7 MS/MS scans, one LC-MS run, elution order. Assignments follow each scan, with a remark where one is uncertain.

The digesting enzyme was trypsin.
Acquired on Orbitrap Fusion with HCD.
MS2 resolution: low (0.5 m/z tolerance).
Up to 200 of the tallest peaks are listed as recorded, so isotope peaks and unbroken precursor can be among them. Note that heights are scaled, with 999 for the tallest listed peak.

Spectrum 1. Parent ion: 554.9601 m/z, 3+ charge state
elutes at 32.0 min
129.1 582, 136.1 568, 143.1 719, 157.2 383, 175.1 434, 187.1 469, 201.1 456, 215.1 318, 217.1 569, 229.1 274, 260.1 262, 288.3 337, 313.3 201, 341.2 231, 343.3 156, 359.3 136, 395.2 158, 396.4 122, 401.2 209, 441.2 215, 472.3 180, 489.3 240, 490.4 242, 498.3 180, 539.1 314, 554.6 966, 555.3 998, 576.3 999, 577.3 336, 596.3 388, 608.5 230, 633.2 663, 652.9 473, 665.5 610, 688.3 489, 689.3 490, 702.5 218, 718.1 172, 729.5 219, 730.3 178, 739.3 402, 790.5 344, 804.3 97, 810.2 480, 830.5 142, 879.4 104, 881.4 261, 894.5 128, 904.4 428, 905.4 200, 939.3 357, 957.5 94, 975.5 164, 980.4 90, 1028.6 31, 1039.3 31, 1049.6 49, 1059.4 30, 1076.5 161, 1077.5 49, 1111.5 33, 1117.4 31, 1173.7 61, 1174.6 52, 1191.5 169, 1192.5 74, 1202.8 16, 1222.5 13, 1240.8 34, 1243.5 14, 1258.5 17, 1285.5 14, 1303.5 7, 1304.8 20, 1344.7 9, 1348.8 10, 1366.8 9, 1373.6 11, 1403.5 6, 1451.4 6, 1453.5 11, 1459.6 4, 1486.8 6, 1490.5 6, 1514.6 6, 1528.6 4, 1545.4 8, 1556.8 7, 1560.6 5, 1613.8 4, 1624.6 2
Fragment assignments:
175.1  y1 +R
489.3  y4 +SVK
576.3  y5 +S
689.3  y6 +I
790.5  y7 +T
904.4  y8 +N
975.5  y9 +A
1076.5  y10 +T
539.1  y10^2
1191.5  y11 +D
596.3  y11^2
1304.8  y12 +L
652.9  y12^2
217.1  b2 +TN[Deamidated]
288.3  b3 +A
359.3  b4 +A
157.2  y1-H2O
1173.7  y11-H2O
341.2  b4-H2O
260.1  a3
472.3  b5 or y4-NH3
688.3  b7 or y13^2
577.3  y5 isotope
905.4  y8 isotope
1077.5  y10 isotope
1192.5  y11 isotope
Candidates:
#1 TN[Deamidated]AALDTANTISSVKR [99%]
Mods: deamidation on N2
Elemental formula: C68H119N21O27
Mass error: +0.0 ppm
Explained intensity: 40%
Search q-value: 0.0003
Precursor neutral mass: 1661.858 Da
Order not fixed by the main ion series: T1-N2, S13-K15

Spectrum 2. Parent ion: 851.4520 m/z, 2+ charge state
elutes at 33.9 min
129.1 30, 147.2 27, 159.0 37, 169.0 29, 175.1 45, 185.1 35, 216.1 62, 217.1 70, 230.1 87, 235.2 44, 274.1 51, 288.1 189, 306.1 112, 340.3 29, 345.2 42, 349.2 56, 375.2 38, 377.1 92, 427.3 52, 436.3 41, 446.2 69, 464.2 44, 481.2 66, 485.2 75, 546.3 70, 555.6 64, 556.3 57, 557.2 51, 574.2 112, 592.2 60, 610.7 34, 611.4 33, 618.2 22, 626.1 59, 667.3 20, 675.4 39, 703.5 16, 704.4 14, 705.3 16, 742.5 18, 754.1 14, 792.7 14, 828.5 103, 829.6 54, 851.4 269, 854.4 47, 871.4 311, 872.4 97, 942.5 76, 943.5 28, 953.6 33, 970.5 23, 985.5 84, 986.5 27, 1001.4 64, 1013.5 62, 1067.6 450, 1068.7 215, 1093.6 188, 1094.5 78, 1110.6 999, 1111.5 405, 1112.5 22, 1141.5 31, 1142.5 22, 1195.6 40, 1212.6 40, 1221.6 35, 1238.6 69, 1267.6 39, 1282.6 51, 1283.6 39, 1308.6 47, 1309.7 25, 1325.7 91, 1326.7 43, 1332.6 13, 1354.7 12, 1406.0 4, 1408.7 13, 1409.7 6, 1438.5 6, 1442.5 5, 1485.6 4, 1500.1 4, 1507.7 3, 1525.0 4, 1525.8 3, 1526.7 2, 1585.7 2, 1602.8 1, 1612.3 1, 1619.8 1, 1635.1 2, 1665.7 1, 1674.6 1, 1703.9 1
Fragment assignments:
175.1  y1 +R
274.1  y2 +V
675.4  y5 +TK[Carbamyl]E
871.4  y7 +PV
942.5  y8 +A
1013.5  y9 +A
1110.6  y10 +P
1238.6  y11 +Q
1325.7  y12 +S
235.2  b2 +FS
306.1  b3 +A
377.1  b4 +A
464.2  b5 +S
592.2  b6 +Q
556.3  y4-H2O
854.4  y7-NH3
1093.6  y10-NH3
1221.6  y11-NH3
1308.6  y12-NH3
217.1  b2-H2O
288.1  b3-H2O
446.2  b5-H2O
1282.6  b13-NH3
349.2  a4
436.3  a5
574.2  y4 or b6-H2O
872.4  y7 isotope
943.5  y8 isotope
1094.5  y10-NH3 isotope
1111.5  y10 isotope
1283.6  b13-NH3 isotope
1309.7  y12-NH3 isotope
1326.7  y12 isotope
Candidates:
#1 FSAASQPAAPVTK[Carbamyl]EVR [80%]
Precursor neutral mass: 1700.889 Da

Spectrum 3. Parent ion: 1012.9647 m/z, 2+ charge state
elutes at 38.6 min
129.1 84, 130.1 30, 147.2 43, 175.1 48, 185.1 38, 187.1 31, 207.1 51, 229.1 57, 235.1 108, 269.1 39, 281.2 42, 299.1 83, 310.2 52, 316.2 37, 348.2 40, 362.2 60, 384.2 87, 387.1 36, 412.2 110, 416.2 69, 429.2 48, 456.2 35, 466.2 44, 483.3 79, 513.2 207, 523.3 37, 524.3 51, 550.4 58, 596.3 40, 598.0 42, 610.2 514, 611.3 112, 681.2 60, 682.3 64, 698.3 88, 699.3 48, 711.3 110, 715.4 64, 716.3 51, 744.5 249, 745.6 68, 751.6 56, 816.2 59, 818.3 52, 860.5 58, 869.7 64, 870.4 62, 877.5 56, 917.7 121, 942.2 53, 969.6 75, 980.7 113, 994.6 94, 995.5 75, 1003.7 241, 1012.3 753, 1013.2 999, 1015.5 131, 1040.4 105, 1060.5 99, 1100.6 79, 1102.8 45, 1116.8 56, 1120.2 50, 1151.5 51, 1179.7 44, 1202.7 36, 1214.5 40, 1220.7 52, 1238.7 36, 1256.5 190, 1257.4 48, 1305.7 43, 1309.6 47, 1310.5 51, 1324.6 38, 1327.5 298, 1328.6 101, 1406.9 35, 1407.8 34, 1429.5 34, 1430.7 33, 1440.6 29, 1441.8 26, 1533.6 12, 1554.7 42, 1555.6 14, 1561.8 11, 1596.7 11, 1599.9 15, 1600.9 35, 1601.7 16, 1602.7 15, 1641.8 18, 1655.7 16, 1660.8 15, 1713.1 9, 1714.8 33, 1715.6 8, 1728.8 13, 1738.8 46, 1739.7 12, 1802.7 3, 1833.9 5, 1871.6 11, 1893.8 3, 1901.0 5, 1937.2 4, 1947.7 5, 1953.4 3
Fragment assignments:
416.2  y3 +PHY
513.2  y4 +P
610.2  y5 +P
711.3  y6 +T
1040.4  y9 +AEE
1256.5  y11 +SQ[Deamidated]
1327.5  y12 +A
1440.6  y13 +I
1554.7  y14 +N
1641.8  y15 +S
1738.8  y16 +P
870.4  y16^2
384.2  b4
698.3  b7 +SNI
1151.5  y10-H2O
1309.6  y12-H2O
1310.5  y12-NH3
269.1  b3-H2O
681.2  b7-NH3
1003.7  parent-H2O^2
611.3  y5 isotope
699.3  b7 isotope
1257.4  y11 isotope
1328.6  y12 isotope
1441.8  y13 isotope
1555.6  y14 isotope
1739.7  y16 isotope
Candidates:
#1 ASQPSNIASQ[Deamidated]AEETPPPHY [95%]
Mods: deamidation on Q10
Elemental formula: C87H129N23O33
Mass error: +1.3 ppm
Explained intensity: 32%
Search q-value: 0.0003
Precursor neutral mass: 2023.915 Da
Order not fixed by the main ion series: A1-Q3, S9-Q10, A11-E13, P17-Y19

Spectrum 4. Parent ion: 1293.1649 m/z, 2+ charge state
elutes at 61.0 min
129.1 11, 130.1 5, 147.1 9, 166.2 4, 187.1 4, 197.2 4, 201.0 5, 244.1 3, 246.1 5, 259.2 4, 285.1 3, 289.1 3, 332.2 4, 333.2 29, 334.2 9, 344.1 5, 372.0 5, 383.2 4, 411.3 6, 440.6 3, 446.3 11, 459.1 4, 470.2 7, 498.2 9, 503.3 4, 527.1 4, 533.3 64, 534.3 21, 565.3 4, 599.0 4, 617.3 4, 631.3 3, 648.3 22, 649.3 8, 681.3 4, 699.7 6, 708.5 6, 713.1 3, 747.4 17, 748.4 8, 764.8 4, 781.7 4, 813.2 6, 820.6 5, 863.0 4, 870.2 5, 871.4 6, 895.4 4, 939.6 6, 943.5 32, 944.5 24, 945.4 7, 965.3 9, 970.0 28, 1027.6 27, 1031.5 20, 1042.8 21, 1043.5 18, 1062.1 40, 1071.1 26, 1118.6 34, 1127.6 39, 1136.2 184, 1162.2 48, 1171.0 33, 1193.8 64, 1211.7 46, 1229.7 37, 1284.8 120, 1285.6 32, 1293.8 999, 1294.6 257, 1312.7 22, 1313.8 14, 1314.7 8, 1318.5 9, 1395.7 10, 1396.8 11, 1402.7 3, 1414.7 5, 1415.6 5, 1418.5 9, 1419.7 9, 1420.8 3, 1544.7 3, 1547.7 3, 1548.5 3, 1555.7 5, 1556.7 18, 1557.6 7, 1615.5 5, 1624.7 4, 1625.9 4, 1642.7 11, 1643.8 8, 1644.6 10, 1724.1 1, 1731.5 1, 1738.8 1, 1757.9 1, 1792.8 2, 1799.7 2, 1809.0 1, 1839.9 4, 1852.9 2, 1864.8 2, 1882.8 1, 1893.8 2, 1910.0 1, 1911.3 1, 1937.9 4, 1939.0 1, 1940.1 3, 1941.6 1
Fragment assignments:
147.1  y1 +K
246.1  y2 +V
333.2  y3 +S
446.3  y4 +I
533.3  y5 +S
648.3  y6 +D
747.4  y7 +V
943.5  y9 +PV
1043.5  y19^2
1136.2  y21^2 +GE
201.0  b2 +IS
372.0  b4 +NG
1418.5  b13
1555.7  b14 +H
1642.7  b15 +S
1171.0  b22^2
129.1  y1-H2O
1624.7  b15-H2O
344.1  a4
534.3  y5 isotope
649.3  y6 isotope
748.4  y7 isotope
944.5  y9 isotope
1643.8  b15 isotope
Candidates:
#1 ISNGEGVERVFQ[Deamidated]THSPVVDSISVK [80%]
Precursor neutral mass: 2584.315 Da

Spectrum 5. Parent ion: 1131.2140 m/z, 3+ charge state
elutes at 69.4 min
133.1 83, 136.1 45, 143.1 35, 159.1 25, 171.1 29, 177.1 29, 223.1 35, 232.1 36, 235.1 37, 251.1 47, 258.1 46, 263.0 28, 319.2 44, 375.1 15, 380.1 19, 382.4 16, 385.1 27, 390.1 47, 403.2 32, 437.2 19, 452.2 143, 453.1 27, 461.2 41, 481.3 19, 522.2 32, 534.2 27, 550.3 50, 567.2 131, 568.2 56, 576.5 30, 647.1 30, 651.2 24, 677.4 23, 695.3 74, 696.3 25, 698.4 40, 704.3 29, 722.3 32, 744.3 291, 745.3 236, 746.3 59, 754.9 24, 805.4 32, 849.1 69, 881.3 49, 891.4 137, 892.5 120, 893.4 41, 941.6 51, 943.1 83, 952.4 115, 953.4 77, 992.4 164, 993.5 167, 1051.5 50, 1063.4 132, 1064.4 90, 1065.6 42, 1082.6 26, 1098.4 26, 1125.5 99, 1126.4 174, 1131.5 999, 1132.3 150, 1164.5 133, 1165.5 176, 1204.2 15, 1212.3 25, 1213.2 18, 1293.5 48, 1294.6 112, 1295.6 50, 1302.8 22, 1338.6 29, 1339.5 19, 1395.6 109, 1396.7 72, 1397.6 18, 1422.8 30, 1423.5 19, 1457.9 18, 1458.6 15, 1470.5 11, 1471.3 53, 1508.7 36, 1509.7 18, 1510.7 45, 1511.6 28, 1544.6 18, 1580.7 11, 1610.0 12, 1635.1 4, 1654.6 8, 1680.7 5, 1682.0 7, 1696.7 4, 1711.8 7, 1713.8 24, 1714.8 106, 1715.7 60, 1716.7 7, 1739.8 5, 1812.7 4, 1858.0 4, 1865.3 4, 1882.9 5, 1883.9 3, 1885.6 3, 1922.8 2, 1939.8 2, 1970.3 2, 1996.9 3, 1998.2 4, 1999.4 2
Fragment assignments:
452.2  y3 +NYR
567.2  y4 +N[Deamidated]
695.3  y5 +K
881.3  y6 +W
952.4  y7 +A
1051.5  y8 +V
1338.6  y10 +WT
1508.7  y12 +LG
754.9  y12^2
941.6  y17^2
263.0  b2 +YV
534.2  b5 +LTG
1126.4  b10
1294.6  b12 +PA
1510.7  b14 +TD
1654.6  b16 +GS
1711.8  b17 +G
1812.7  b18 +T
1470.5  b28^2
235.1  a2
1395.6  y11 or b13
1125.5  parent-H2O^3
136.1  imm Y
159.1  imm W
453.1  y3 isotope
568.2  y4 isotope
696.3  y5 isotope
953.4  y7 isotope
1295.6  b12 isotope
1339.5  y10 isotope
1509.7  y12 isotope
1511.6  b14 isotope
Candidates:
#1 YVLTGRYDSAPATDGSGTALGWTVAWKN[Deamidated]NYR [85%]
#2 YVLTGRYDSAPATDGSGTALGWTVAWKNN[Deamidated]YR [5%]
Same sequence; the site is what is uncertain.
Mods: deamidation on N28
Elemental formula: C152H223N41O48
Mass error: -2.0 ppm
Explained intensity: 27%
Precursor neutral mass: 3390.620 Da
Order not fixed by the main ion series: Y1-V2, L3-G5, R6-A10, P11-A12, T13-D14, G15-S16, L20-G21, W22-T23, N29-R31

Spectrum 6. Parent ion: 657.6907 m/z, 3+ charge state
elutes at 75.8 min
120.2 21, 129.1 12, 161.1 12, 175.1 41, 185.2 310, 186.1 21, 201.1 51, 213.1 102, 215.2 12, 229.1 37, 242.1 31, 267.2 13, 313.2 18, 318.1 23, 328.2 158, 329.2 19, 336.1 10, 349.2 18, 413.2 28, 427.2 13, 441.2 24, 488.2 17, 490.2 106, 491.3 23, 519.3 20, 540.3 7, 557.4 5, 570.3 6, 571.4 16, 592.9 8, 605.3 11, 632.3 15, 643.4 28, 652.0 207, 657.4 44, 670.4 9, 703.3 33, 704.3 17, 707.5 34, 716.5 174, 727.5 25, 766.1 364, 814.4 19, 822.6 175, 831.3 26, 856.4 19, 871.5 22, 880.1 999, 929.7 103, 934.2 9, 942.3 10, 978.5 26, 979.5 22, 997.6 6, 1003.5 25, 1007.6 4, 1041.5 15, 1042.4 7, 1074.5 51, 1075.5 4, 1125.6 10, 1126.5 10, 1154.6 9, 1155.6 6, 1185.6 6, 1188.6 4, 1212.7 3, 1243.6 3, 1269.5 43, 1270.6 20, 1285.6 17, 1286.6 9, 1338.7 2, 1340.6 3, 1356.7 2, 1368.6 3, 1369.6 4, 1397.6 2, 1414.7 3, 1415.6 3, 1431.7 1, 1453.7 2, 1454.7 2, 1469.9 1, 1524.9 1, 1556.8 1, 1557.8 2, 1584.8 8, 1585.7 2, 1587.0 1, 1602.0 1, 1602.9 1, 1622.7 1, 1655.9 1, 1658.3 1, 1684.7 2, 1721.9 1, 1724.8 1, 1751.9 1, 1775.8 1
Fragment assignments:
175.1  y1 +R
490.2  y4 +ALM
716.5  y12^2
766.1  y13^2 +V
822.6  y14^2 +I
880.1  y15^2 +D
929.7  y16^2 +V
213.1  b2 +LV
328.2  b3 +D
441.2  b4 +I
707.5  y12-H2O^2
978.5  b9-H2O
185.2  a2
413.2  a4
491.3  y4 isotope
Candidates:
#1 LVDIVEPTEK[Acetyl]TVDALMR [25%]
Precursor neutral mass: 1970.050 Da

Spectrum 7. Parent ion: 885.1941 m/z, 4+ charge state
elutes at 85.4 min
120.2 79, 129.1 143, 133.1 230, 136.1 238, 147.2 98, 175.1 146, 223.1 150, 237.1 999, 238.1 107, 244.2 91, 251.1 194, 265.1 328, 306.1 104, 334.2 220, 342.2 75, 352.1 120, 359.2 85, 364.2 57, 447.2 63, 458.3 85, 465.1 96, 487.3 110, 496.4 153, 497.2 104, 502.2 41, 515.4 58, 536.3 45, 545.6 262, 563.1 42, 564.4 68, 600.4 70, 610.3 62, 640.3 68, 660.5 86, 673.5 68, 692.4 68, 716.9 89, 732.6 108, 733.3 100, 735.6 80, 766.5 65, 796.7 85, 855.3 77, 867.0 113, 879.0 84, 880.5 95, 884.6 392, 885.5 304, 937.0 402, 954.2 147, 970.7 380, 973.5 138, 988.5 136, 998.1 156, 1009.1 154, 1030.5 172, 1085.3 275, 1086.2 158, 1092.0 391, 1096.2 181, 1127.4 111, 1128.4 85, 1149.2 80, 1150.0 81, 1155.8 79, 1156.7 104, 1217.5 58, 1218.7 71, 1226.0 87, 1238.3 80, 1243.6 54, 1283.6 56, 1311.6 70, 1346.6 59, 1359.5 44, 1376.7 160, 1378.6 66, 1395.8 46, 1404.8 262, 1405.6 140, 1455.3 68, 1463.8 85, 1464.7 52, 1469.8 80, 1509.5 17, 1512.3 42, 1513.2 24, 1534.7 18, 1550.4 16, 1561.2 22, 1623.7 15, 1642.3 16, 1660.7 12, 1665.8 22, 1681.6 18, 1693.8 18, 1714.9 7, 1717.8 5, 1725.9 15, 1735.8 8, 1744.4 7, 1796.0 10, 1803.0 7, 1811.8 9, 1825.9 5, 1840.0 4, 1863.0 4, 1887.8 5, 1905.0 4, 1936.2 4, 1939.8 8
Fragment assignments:
147.2  y1 +K
359.2  y3 +LV
496.4  y4 +H
306.1  y5^2 +D
988.5  y8 +EFT
640.3  y10^2 +YQ
1376.7  y11 +P
732.6  y12^2 +S
796.7  y13^2 +K
1840.0  y15 +FT
1085.3  y18^2 +ETV
1149.2  y19^2 +K
766.5  y19^3
937.0  y23^3
265.1  b2 +TY
133.1  b2^2
352.1  b3 +S
515.4  b4 +Y
973.5  b16^2
129.1  y1-H2O
342.2  y3-NH3
1395.8  y23-H2O^2
334.2  b3-H2O
610.3  b5-H2O
237.1  a2
487.3  a4
600.4  a5
1469.8  a12
1092.0  y27^3 or b27-H2O^3
1463.8  y12 or b24^2
880.5  parent-H2O^4
120.2  imm F
136.1  imm Y
Candidates:
#1 TYSYLTPDLWKETVFTKSPYQEFTDHLVK via the M+1 peak [85%]
Mods: none
Elemental formula: C167H242N36O49
Explained intensity: 46%
Precursor neutral mass: 3536.747 Da (M+1 peak)
Order not fixed by the main ion series: T1-Y2, L5-T6, P7-W10, E12-V14, F15-T16, Y20-Q21, E22-T24, L27-V28